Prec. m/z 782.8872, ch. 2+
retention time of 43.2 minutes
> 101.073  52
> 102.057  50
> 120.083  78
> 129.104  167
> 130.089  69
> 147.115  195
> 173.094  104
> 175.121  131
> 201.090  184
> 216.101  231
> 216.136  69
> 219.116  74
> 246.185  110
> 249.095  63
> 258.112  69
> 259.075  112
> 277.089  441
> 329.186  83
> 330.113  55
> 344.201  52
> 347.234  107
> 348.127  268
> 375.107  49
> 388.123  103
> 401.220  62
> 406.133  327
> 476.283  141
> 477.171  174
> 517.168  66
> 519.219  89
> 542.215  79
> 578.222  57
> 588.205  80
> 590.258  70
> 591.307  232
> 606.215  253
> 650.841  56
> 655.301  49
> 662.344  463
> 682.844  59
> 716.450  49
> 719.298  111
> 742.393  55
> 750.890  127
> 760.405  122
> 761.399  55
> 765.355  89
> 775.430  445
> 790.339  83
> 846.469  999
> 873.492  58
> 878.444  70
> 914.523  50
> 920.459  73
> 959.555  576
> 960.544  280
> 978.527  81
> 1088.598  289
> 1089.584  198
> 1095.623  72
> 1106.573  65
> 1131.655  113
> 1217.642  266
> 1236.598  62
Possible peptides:
1. AEM(+15.99)EEIALADETVK: 0.99
Modified residues: oxidation on M3 | Molecular formula: C65H109N15O27S | Theoretical neutral mass: 1563.7338 Da | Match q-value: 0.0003 | Source protein: Leucine--tRNA ligase (leuS, A0AAW8RHJ0) | Taxon: Carnobacterium divergens
Ions assigned: 102.06 (immonium E) | 129.10 (y1-H2O) | 130.09 (y1-NH3) | 147.12 (y1) | 173.09 (a2) | 201.09 (b2) | 246.19 (y2) | 249.10 (internal EM(+15.99)-CO) | 277.09 (internal EM(+15.99)) | 330.11 (b3-H2O) | 347.23 (y3) | 348.13 (b3) | 388.12 (internal EM(+15.99)E-H2O) | 406.13 (internal EM(+15.99)E) | 476.28 (y4) | 477.17 (b4) | 519.22 (internal M(+15.99)EEI) | 542.22 (b5-CH4SO) | 578.22 (a5) | 588.21 (b5-H2O) | 591.31 (y5) | 606.22 (b5) | 650.84 (y12-CH4SO++) | 655.30 (b6-CH4SO) | 662.34 (y6) | 682.84 (y12++) | 719.30 (b6) | 750.89 (precursor-CH4SO++) | 775.43 (y7) | 790.34 (b7) | 846.47 (y8) | 959.56 (y9) | 1088.60 (y10) | 1217.64 (y11)

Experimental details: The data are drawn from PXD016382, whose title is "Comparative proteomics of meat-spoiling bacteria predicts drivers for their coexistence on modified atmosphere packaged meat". Sample details: material: bacterial cells; medium: meat simulation medium; time: exponential growth phase. Digestion was done with trypsin. The mass spectrometer used was Q Exactive HF-X, with HCD as the fragmentation method.